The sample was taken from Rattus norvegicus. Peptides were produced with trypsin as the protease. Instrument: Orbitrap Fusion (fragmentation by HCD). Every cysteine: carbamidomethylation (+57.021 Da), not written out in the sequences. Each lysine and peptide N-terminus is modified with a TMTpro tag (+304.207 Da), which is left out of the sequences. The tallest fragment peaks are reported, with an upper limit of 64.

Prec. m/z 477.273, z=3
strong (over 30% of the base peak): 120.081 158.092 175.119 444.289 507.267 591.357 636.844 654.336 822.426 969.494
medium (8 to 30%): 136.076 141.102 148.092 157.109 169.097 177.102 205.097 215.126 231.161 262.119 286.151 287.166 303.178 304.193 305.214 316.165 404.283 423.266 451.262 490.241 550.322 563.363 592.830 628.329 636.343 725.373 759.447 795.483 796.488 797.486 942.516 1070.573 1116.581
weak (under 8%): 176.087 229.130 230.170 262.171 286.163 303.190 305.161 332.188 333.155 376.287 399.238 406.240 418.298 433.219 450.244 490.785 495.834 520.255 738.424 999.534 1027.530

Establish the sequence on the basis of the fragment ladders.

Precursor record: m/z 477.273 | charge 3+ | neutral mass 1428.797 Da.

The y-ion series, read from the C-terminus, with a start of 19.018 (water plus a proton):
y1 175.119: +156.101 = R
y? 303.178: +128.059 = a gap (could be Q, or A + G, in either order)
y? 450.244: +147.066 = F
y? 507.267: +57.023 = G
y? 654.336: +147.069 = F
y? 725.373: +71.037 = A
y? 822.426: +97.053 = P
y? 969.494: +147.068 = F
MH+ minus the last y ion: 460.31 = R with the terminal +304.21

Putting the steps together: RFPAFGF[gap 128.059]R. This is not a full sequence.

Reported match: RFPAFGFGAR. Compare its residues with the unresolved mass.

128.059 Da is GA, whose residues add up to 128.059.
Its calculated mass is 1428.795 Da, and the precursor gives 1428.797.

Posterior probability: 99%
Annotation: imm F 120.08 | y1+ 175.12 | y8+ 822.43 | b2-NH3+ 591.36 | y1-NH3+ 158.09 | y5+ 507.27 | y6+ 654.34 | y9+ 969.49 | b1++ 231.16 | tag ion 305.21 | y7+ 725.37 | b8++ 592.83 | y3-NH3+ 286.15 | b4-NH3+ 759.45 | int. FG 205.10 | y3+ 303.18 | int. PA 169.10 | int. PA-CO 141.10 | int. GFG 262.12 | int. FPA 316.17 | int. FG-CO 177.10 | y1-H2O+ 157.11 | y5-NH3+ 490.24 | b6++ 490.79 | int. GFGA 333.16 | y4+ 450.24 | int. PAFGF 520.26 | y2-NH3+ 229.13 | y4-NH3+ 433.22